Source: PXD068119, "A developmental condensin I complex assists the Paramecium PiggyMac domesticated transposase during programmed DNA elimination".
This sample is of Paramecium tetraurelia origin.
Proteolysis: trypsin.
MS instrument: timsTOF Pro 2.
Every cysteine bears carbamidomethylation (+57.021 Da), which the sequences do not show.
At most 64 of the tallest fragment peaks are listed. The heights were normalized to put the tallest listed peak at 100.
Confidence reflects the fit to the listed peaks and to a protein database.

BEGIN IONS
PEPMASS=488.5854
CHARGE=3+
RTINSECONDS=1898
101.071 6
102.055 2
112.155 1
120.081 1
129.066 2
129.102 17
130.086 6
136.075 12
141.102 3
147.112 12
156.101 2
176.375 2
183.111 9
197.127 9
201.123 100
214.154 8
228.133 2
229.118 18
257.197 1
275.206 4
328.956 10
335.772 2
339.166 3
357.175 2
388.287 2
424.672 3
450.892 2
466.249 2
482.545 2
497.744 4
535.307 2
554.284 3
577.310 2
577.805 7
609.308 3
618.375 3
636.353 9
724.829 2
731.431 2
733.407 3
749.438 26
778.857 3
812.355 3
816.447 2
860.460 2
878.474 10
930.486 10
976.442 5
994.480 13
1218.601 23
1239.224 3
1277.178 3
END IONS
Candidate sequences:
* DLQINM[Oxidation]DETLKK [99%]
Modifications: oxidation on M6 | Calculated monoisotopic mass: 1462.7337 Da | Precursor error: +0.4 ppm | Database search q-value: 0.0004 | Species: Paramecium tetraurelia | Order taken from the database: D1-L2, N5-M6, E8-T9
Ions assigned: {"101.071": "Q immonium", "102.055": "E immonium", "129.102": "y1-H2O", "130.086": "y1-NH3", "147.112": "y1", "201.123": "a2", "228.133": "IN internal", "229.118": "b2", "257.197": "y2-H2O", "275.206": "y2", "339.166": "b3-H2O", "357.175": "b3", "388.287": "y3", "497.744": "y8++", "554.284": "y9++", "609.308": "y10-H2O++", "618.375": "y5", "733.407": "y6", "816.447": "y7-CH4SO", "930.486": "y8-CH4SO", "994.480": "y8", "1218.601": "y10-NH3"}